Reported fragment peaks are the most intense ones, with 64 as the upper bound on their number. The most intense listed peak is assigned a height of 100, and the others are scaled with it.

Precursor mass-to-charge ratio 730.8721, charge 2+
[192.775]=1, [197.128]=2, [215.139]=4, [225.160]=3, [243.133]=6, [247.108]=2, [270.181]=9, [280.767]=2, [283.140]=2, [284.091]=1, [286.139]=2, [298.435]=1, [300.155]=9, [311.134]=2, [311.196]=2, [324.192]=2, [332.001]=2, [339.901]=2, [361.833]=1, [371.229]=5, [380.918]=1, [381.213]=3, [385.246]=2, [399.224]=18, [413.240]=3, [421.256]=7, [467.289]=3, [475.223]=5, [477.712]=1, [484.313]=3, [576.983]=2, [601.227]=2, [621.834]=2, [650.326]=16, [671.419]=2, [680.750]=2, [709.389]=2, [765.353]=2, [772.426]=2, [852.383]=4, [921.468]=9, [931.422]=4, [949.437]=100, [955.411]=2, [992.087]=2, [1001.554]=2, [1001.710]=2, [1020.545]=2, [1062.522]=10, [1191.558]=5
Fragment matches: y3 421.256; y6 650.326; y7 765.353; y8 852.383; y9 949.437; y9++ 475.223; y10 1062.522; y11 1191.558; b3 270.181; b4 399.224; y9-H2O 931.422; b4-H2O 381.213; a4 371.229; IE-CO internal 215.139; IE internal 243.133; GIE internal 300.155; GIEI internal 413.240
Likeliest peptide: VGIEIPSDGGDFVR, probability 99%
Modifications: none
Formula: C64H101N17O22
Theoretical neutral mass: 1459.7307 Da
Explained intensity: 76%
From protein: Type III restriction enzyme, res subunit (CT1730, Q8KBQ4)
Location: 127-140
Protein's organism: Chlorobaculum tepidum
Observed mass: 1459.730 Da

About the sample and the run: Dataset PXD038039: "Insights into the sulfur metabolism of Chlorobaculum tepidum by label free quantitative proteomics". Sample source (organism): Chlorobaculum tepidum TLS. Sample conditions: material: whole cell lysate; time: 20 hours post incubation. Proteolysis was carried out with trypsin. Fragmentation used: HCD.